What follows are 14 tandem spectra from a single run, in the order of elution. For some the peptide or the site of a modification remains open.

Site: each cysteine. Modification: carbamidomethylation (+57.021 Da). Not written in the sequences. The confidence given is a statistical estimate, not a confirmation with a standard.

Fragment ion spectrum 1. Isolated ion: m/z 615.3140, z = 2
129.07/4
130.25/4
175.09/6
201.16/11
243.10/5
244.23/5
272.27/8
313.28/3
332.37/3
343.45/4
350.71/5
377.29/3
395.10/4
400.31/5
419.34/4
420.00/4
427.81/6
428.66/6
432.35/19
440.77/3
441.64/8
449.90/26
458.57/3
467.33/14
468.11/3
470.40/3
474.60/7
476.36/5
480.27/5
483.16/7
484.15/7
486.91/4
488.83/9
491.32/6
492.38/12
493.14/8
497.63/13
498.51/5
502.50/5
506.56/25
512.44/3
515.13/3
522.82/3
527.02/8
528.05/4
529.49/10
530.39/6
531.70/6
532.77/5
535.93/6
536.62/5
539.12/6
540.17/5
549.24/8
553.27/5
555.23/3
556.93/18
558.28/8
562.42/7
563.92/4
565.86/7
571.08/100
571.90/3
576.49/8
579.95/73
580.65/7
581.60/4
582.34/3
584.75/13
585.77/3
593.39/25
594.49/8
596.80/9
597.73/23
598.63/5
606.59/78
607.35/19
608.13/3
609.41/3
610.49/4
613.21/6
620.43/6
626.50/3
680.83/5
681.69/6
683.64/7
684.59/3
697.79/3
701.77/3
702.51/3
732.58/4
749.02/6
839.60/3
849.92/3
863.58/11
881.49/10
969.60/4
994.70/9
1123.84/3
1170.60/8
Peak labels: none made
Hits: not identified

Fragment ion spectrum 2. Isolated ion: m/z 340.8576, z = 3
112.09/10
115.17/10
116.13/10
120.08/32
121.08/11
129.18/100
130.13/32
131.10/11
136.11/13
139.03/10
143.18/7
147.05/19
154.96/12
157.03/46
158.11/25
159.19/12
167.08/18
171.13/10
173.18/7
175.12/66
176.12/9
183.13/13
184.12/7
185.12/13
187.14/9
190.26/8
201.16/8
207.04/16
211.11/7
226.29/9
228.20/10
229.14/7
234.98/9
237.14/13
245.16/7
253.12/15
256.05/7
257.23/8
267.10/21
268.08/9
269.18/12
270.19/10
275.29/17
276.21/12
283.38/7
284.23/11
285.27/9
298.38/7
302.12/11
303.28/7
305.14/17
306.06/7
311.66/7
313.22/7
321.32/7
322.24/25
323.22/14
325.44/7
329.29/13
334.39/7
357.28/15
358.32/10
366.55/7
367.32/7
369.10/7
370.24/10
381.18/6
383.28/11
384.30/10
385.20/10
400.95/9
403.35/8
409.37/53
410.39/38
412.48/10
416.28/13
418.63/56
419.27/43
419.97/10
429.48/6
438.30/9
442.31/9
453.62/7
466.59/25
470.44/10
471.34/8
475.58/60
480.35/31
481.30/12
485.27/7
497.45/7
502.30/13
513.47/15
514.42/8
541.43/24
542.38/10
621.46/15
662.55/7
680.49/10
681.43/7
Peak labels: {"120.08": "imm F", "175.12": "y1", "185.12": "b2", "313.22": "a3", "322.24": "y2", "409.37": "y3", "418.63": "y7²⁺", "475.58": "y8²⁺", "480.35": "y4", "481.30": "y4 iso1", "541.43": "b5", "542.38": "b5 iso1", "680.49": "y6"}
Hits: {"AIRAEASFR": "98%"}

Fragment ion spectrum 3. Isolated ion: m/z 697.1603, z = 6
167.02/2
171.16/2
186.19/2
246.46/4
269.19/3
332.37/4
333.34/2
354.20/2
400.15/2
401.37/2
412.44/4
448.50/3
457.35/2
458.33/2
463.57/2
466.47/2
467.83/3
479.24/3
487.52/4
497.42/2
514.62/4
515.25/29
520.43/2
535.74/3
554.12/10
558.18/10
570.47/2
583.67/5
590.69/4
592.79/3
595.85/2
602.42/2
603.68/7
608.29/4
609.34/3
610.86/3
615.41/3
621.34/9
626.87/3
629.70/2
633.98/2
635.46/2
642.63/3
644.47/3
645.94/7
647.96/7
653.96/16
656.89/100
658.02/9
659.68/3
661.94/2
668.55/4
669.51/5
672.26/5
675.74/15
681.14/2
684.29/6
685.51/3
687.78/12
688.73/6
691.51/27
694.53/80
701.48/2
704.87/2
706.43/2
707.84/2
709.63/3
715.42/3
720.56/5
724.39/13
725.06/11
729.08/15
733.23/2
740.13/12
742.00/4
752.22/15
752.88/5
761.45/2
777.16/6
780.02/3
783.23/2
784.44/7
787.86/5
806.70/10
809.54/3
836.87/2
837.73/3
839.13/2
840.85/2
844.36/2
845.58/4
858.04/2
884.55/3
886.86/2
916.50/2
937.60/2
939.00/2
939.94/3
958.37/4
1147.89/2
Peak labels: none made
Hits: unidentified

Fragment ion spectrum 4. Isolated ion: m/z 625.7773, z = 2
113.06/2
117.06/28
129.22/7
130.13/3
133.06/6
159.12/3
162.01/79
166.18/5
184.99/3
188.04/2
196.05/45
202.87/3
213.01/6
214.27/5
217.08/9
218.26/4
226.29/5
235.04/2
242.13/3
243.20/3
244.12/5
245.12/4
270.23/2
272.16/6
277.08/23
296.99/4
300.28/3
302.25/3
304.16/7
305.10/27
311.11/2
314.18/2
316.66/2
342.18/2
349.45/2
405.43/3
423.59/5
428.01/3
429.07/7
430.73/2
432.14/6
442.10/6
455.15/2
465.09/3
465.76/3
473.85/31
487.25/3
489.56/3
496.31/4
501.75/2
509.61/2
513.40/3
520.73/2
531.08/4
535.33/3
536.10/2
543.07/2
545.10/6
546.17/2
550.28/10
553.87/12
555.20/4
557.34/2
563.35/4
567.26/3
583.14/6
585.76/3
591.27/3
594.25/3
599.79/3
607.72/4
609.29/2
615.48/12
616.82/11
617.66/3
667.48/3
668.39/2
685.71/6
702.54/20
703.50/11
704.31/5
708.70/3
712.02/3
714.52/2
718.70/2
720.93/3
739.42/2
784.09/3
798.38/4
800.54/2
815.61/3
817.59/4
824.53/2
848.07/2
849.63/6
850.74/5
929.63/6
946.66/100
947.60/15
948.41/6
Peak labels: none made
Hits: no peptide assigned

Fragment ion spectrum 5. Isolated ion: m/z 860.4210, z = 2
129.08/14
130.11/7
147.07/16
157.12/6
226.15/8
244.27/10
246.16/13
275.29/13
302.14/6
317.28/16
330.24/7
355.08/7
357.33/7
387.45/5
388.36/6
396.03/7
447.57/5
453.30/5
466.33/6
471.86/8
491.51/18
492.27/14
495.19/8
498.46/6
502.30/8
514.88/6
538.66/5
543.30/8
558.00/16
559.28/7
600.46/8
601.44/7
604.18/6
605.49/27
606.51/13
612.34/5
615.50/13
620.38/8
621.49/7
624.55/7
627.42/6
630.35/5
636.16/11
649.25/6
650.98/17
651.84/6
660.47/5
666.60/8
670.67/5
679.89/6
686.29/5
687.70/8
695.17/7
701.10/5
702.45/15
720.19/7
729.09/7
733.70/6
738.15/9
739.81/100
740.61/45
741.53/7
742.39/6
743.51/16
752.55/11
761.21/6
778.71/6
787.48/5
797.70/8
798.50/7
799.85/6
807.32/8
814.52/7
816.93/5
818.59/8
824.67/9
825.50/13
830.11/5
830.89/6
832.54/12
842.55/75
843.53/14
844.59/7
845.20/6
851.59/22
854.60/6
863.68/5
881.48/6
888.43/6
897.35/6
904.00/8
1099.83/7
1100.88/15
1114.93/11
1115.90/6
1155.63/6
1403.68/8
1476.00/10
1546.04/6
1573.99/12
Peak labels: {"129.08": "y1-H2O", "147.07": "y1", "246.16": "y2", "317.28": "y3", "543.30": "b6-NH3", "600.46": "b7-NH3", "702.45": "b14²⁺", "738.15": "b15²⁺", "814.52": "y8-H2O", "816.93": "y16²⁺", "832.54": "y8", "851.59": "parent-H2O²⁺", "888.43": "b9", "1403.68": "b14", "1573.99": "b16"}
Hits: {"SGSQSLGDRPAMTDAVK": "80%", "something else": "20%"}

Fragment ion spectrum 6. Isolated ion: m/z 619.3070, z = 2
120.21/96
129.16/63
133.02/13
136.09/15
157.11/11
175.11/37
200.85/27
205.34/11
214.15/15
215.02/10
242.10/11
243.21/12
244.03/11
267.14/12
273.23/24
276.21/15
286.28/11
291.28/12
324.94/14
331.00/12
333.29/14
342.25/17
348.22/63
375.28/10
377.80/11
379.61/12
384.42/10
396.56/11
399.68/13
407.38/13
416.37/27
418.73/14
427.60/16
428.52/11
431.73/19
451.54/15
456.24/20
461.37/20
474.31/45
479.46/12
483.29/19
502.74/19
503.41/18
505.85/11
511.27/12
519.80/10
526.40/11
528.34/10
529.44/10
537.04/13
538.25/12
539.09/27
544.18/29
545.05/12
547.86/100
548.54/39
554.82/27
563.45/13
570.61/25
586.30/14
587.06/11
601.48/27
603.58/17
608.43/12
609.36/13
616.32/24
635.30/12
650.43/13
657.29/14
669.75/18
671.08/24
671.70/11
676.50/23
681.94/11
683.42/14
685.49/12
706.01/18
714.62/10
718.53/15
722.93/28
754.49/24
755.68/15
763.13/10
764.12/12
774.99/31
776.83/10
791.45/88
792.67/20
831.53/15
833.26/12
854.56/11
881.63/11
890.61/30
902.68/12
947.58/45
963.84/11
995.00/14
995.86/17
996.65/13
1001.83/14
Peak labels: none made
Hits: no reliable match

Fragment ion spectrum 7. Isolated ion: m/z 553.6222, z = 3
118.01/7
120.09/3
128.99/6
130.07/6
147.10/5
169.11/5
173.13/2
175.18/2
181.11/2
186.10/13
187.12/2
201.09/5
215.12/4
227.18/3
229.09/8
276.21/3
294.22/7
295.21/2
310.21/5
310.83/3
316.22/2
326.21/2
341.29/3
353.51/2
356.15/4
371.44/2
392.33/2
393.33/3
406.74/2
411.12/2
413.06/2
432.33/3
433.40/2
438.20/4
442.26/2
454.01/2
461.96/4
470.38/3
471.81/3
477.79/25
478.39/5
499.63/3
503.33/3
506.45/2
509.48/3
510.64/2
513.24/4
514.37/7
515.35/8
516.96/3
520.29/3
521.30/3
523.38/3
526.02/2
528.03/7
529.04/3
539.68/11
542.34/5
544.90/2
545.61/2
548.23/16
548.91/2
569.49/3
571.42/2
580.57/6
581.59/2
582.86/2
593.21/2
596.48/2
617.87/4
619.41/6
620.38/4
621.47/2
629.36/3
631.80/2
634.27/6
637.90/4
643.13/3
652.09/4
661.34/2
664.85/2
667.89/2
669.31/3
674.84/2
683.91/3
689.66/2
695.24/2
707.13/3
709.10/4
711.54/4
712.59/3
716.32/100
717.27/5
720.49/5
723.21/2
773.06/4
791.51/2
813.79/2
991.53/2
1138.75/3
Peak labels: none made
Hits: no peptide assigned

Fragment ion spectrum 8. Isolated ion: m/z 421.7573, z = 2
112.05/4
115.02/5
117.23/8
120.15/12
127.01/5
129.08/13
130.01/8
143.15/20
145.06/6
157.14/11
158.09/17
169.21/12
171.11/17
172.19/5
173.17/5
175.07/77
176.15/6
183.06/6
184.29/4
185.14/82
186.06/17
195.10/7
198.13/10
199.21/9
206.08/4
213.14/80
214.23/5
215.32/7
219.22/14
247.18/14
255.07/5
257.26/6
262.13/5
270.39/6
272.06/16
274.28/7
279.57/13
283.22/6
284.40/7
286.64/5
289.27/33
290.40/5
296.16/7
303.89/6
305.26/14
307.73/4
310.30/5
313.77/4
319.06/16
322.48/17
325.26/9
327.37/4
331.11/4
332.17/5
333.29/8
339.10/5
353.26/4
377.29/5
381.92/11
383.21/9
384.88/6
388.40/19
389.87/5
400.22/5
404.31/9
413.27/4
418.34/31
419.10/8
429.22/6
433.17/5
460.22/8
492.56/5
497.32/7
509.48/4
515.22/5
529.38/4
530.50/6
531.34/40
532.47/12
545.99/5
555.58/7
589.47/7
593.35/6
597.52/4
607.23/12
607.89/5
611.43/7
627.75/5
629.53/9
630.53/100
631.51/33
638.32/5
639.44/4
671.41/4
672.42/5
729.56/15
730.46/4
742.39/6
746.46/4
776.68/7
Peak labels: {"157.14": "y1-H2O", "175.07": "y1", "185.14": "a2", "213.14": "b2", "284.40": "a3", "289.27": "y3", "418.34": "y4", "531.34": "y5", "532.47": "y5 iso1", "611.43": "b6", "630.53": "y6", "631.51": "y6 iso1", "729.56": "y7", "730.46": "y7 iso1"}
Hits: {"IVVLEGGR": "95%"}

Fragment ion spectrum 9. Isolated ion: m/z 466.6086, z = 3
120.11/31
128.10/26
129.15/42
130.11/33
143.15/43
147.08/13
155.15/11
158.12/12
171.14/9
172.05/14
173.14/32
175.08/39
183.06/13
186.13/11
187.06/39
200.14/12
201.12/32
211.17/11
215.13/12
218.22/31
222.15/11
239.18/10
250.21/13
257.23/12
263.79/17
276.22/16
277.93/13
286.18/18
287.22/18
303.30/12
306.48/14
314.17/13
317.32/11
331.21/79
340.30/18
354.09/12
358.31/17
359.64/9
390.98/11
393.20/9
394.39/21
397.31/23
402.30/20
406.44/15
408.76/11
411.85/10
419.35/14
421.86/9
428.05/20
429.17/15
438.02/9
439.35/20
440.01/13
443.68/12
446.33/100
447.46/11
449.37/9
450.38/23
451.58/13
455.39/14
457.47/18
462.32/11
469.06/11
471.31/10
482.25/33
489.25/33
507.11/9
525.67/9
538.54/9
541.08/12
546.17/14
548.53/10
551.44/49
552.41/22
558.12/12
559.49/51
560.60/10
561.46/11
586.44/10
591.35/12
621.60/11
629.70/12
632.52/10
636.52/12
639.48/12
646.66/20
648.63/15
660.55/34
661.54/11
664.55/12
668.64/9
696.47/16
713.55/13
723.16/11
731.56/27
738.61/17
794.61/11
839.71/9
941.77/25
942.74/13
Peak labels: {"173.14": "a2", "175.08": "y1", "201.12": "b2", "277.93": "b6²⁺", "331.21": "y3", "439.35": "b5-H2O", "446.33": "y4", "447.46": "y4 iso1", "457.47": "b5", "507.11": "y10²⁺", "559.49": "y5", "560.60": "y5 iso1", "660.55": "y6", "661.54": "y6 iso1", "731.56": "y7", "738.61": "b8", "839.71": "b9", "941.77": "y9", "942.74": "y9 iso1"}
Hits: {"VTGKAPLATIDGVR": "99%"}

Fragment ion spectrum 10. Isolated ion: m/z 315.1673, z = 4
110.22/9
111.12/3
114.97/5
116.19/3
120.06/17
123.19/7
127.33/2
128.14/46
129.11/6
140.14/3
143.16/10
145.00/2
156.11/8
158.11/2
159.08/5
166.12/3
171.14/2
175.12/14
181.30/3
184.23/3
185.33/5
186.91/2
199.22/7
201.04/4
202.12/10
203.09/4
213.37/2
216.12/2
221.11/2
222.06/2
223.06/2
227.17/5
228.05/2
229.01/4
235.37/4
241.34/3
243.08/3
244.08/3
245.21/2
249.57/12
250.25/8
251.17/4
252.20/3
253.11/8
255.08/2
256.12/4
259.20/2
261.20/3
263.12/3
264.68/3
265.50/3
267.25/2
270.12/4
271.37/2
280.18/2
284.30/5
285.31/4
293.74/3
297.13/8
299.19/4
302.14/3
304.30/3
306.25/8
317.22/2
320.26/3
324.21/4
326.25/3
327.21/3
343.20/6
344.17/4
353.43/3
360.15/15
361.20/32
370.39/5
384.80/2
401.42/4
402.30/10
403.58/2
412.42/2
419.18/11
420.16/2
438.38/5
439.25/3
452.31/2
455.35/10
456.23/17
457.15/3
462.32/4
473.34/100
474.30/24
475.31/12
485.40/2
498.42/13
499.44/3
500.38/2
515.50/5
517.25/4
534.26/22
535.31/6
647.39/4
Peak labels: {"110.22": "imm H", "120.06": "imm F", "159.08": "imm W", "175.12": "y1", "249.57": "y3²⁺", "253.11": "b2-NH3", "270.12": "b2", "361.20": "y2", "498.42": "y3", "499.44": "y3 iso1", "647.39": "b5"}
Hits: {"IRFDDLHWR": "80%", "something else": "20%"}

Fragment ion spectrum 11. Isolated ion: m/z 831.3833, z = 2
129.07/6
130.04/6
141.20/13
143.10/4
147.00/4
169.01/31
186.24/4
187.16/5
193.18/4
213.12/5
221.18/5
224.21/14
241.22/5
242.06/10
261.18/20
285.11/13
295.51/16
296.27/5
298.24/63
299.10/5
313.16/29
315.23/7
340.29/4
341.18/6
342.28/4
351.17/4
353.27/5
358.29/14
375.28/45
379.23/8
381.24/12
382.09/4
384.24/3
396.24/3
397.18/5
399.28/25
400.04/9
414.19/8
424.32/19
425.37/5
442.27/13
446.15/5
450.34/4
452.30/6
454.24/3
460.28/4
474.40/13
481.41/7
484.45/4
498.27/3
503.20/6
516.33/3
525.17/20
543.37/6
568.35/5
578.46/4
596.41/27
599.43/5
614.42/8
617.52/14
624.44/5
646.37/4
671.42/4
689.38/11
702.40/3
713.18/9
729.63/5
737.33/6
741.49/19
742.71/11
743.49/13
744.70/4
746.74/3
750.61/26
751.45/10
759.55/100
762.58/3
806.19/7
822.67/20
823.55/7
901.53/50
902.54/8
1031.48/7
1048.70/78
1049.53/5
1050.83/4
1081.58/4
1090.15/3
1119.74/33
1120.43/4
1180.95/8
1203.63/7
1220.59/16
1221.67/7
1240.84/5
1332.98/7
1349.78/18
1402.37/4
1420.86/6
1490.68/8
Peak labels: none made
Hits: not identified

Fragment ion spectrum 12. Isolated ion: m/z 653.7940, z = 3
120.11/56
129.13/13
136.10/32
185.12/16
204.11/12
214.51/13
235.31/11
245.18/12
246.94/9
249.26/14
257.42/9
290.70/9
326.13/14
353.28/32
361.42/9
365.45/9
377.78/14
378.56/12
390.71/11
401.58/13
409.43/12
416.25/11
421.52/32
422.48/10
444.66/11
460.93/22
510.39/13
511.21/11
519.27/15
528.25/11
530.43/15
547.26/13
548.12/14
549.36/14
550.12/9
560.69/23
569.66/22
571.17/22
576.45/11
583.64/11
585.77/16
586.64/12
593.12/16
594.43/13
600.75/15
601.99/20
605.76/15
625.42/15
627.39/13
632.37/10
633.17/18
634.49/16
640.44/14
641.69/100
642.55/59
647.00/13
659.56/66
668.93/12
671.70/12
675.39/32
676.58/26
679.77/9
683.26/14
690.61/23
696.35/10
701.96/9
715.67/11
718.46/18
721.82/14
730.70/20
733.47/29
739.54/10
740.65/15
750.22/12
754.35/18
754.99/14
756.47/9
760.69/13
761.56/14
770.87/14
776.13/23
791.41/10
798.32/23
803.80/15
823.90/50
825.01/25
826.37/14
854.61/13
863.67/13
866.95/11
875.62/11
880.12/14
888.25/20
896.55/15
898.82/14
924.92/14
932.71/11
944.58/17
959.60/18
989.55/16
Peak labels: none made
Hits: not identified

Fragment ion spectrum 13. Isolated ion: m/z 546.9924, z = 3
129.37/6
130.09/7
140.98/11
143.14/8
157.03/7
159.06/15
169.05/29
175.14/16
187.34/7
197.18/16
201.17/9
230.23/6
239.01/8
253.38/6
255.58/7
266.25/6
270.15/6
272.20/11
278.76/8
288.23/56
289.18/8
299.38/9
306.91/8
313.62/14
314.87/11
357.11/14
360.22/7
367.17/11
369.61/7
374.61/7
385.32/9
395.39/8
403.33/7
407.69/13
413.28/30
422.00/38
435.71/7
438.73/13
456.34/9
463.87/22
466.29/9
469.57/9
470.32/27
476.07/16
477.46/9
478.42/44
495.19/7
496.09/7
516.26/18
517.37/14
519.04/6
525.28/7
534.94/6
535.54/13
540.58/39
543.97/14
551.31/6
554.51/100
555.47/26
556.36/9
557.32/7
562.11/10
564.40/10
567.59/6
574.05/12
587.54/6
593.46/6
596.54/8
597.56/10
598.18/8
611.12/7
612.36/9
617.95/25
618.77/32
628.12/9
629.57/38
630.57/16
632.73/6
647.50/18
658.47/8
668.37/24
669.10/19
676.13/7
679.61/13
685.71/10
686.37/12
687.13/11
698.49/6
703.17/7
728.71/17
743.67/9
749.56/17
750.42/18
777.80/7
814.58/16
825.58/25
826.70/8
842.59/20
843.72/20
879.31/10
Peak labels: {"175.14": "y1", "403.33": "y3", "413.28": "y7²⁺ or b11³⁺", "516.26": "y4", "612.36": "b5-H2O", "618.77": "b11²⁺", "668.37": "b12²⁺ or y12-H2O²⁺", "814.58": "b7", "825.58": "y7", "826.70": "y7 iso1"}
Hits: {"ERSTRLALPVIVER": "80%", "something else": "20%"}

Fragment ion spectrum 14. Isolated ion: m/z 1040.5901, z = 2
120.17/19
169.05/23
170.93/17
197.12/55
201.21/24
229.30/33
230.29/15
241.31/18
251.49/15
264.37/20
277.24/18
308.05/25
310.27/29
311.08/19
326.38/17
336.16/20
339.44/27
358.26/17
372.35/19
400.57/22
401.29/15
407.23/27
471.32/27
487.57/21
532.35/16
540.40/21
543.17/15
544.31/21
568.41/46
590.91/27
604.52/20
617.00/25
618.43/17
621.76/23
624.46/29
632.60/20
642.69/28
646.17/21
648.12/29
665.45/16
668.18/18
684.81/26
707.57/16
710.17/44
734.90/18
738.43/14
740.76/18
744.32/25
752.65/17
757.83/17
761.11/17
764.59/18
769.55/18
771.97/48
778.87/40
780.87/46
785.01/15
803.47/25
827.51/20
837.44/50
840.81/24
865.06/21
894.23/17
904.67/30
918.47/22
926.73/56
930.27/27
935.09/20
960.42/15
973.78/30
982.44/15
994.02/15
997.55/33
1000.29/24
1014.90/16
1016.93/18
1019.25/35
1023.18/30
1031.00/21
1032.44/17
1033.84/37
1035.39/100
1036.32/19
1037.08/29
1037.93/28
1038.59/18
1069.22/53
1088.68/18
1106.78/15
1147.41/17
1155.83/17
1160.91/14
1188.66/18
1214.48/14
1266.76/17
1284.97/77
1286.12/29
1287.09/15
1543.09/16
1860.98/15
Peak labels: {"120.17": "imm F", "201.21": "a2", "229.30": "b2", "326.38": "b3", "401.29": "y3", "407.23": "b4-H2O", "707.57": "y13²⁺", "771.97": "y14²⁺", "803.47": "y7", "904.67": "y8", "926.73": "y17²⁺", "1088.68": "y10", "1284.97": "y12", "1286.12": "y12 iso1", "1543.09": "y14"}
Hits: {"EVPVIEEPVLATPFGTLLR": "45%", "something else": "55%"}

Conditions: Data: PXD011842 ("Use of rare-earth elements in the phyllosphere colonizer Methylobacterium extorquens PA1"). Source species: Methylorubrum extorquens PA1. Experimental condition: strain: PA1; material: bacterial cells. The peptides come from proteins digested with trypsin. Instrument: Orbitrap Fusion (fragmentation by HCD). The fragment scans are low resolution (about ±0.5 m/z).